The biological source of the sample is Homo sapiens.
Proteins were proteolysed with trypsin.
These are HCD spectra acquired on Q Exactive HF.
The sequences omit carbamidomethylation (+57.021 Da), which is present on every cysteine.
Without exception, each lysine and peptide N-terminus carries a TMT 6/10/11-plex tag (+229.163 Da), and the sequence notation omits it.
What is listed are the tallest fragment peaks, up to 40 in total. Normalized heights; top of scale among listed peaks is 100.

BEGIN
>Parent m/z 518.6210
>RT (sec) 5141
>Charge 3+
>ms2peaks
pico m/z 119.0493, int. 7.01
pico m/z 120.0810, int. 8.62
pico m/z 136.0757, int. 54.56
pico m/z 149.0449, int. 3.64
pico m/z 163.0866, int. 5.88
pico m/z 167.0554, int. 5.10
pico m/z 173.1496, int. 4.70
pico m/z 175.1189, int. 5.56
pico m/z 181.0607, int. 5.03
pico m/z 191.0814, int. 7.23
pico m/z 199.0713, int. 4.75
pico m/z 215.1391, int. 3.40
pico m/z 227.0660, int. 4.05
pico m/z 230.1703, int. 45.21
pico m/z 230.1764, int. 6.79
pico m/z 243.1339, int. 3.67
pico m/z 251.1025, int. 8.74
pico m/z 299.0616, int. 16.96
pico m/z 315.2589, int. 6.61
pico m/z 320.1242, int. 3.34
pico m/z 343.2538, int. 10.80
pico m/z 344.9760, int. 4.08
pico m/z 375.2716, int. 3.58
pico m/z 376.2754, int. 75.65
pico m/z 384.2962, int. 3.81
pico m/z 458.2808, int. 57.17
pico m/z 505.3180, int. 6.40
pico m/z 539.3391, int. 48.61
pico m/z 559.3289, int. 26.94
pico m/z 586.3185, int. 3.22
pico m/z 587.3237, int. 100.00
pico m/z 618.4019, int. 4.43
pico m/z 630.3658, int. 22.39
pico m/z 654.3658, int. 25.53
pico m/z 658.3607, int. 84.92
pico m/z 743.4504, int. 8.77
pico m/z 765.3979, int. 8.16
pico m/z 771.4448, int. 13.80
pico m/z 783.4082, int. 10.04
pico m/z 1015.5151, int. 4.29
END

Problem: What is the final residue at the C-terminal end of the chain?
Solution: It is lysine (K).

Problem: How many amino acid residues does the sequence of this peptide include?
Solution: Its length is 9 residues.

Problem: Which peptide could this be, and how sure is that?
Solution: LDEALEDYK - 0.99

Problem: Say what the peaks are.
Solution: [(136.08, "immonium Y"), (215.14, "int(LE-CO)"), (230.17, "cleaved tag"), (243.13, "int(LE)"), (315.26, "a1"), (343.25, "b1"), (376.28, "y1"), (458.28, "b2"), (539.34, "y2"), (559.33, "a3"), (587.32, "b3"), (630.37, "a4"), (654.37, "y3"), (658.36, "b4"), (743.45, "a5"), (765.40, "y4-H2O"), (771.44, "b5"), (783.41, "y4"), (1015.52, "b7")]